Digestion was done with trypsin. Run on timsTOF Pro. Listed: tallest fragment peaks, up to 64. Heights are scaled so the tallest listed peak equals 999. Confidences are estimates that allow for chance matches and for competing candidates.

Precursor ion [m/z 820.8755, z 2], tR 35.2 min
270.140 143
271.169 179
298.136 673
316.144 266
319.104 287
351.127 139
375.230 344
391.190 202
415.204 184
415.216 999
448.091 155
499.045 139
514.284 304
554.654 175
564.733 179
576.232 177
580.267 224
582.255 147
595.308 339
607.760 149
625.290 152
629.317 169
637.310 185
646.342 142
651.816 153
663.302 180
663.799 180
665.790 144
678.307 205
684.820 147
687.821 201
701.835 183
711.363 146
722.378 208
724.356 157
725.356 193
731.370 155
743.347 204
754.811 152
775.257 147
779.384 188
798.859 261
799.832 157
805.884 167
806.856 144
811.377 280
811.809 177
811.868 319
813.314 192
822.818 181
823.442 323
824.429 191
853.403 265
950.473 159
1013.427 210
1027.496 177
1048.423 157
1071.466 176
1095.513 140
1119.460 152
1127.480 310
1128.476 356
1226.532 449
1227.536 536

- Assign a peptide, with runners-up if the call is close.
  DSIVVNC(+57.02)EEGYSLR [99%]

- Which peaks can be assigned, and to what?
  b3-H2O 298.14, b3 316.14, y3 375.23, b4 415.22, b5 514.28, y5 595.31, y11(2+) 663.30, y11(2+)+i 663.80, y6 724.36, p-H2O(2+) 811.87, y7 853.40, y8 1013.43, y9 1127.48, y9+i 1128.48, y10 1226.53, y10+i 1227.54

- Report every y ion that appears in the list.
  y3, y5, y6, y7, y8, y9, y10 and y11.

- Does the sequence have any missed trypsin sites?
  No missed cleavages.

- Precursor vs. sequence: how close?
  The calculated m/z comes out at 820.8829, for an error of -9.0 ppm.

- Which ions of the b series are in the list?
  b3, b4 and b5.